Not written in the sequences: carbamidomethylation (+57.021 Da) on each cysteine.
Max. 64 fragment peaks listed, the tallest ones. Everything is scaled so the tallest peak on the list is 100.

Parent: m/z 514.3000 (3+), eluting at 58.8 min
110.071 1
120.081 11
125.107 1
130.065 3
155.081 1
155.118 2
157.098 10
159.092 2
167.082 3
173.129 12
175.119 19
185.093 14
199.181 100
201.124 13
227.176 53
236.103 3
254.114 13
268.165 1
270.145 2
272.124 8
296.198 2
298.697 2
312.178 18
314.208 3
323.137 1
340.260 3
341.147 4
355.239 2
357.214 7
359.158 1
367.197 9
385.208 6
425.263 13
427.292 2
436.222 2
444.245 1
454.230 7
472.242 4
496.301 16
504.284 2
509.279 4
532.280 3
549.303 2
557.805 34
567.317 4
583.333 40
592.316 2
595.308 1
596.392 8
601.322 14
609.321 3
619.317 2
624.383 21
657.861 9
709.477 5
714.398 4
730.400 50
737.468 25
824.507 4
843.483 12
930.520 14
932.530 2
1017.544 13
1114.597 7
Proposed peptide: ILLSPSSLFSALHR (weak, 50%); else LLLSPSSLFSALHR (weak, 50%)
I/L variants: identical fragment masses.
Precursor neutral mass: 1539.878 Da
Assignments for the leading candidate:
110.071 1 imm(H)
120.081 11 imm(F)
125.107 1 none
130.065 3 none
155.081 1 none
155.118 2 none
157.098 10 SP-28 internal
159.092 2 none
167.082 3 SP-18 internal
173.129 12 LS-28 internal
175.119 19 y1
185.093 14 SP internal
199.181 100 a2
201.124 13 LS internal
227.176 53 b2
236.103 3 none
254.114 13 SPS-18 internal
268.165 1 none
270.145 2 none
272.124 8 SPS internal
296.198 2 LLS-18 internal
298.697 2 none
312.178 18 y2
314.208 3 LLS internal
323.137 1 none
340.260 3 b3
341.147 4 none
355.239 2 none
357.214 7 none
359.158 1 SPSS internal
367.197 9 none
385.208 6 LSPS internal
425.263 13 y3
427.292 2 b4
436.222 2 none
444.245 1 none
454.230 7 none
472.242 4 none
496.301 16 y4
504.284 2 none
509.279 4 y9^2
532.280 3 PSSLF internal
549.303 2 none
557.805 34 y10^2
567.317 4 none
583.333 40 y5
592.316 2 y11-18^2
595.308 1 none
596.392 8 none
601.322 14 y11^2
609.321 3 none
619.317 2 none
624.383 21 none
657.861 9 y12^2
709.477 5 none
714.398 4 y13^2
730.400 50 y6
737.468 25 none
824.507 4 none
843.483 12 y7
930.520 14 y8
932.530 2 none
1017.544 13 y9
1114.597 7 y10

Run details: The sample derives from Homo sapiens. Fragmentation by HCD.